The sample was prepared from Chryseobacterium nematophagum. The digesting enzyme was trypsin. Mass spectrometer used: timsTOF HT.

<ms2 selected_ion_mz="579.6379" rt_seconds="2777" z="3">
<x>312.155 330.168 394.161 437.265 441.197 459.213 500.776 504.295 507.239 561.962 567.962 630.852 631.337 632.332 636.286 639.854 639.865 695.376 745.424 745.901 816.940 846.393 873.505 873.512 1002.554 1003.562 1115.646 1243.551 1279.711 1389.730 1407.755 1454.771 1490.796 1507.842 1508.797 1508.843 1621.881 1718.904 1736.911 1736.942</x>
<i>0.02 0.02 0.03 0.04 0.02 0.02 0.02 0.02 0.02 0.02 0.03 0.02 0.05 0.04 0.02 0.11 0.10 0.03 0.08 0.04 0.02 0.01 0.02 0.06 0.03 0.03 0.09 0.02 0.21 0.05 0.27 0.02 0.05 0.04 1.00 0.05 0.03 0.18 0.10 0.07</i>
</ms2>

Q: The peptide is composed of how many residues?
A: It has 14 residues.

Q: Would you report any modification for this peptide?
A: No, none.

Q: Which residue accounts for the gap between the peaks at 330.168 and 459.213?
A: With a residue mass of 129.043, glutamate (E) matches the gap of 129.045.

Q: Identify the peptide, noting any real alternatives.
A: DLTEYLEKLEEAKR [very strong]

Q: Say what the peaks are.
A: y12 1508.797 | y11 1407.755 | y10++ 639.854 | parent 1736.911 | y9 1115.646 | y6 745.424 | y7 873.512 | y12-H2O 1490.796 | y10-NH3++ 631.337 | y11-H2O 1389.730 | y5 632.332 | y12-H2O++ 745.901 | y7++ 437.265 | y11-H2O++ 695.376 | y13 1621.881 | y8 M+1 1003.562 | TEY internal 394.161 | y8 1002.554 | b4 459.213 | b3-H2O 312.155 | b3 330.168 | y10-H2O++ 630.852 | b4-H2O 441.197 | b7-H2O 846.393

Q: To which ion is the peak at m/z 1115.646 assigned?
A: For m/z 1115.646, the assignment is y9: the last 9 residues (LEKLEEAKR), charge 1+.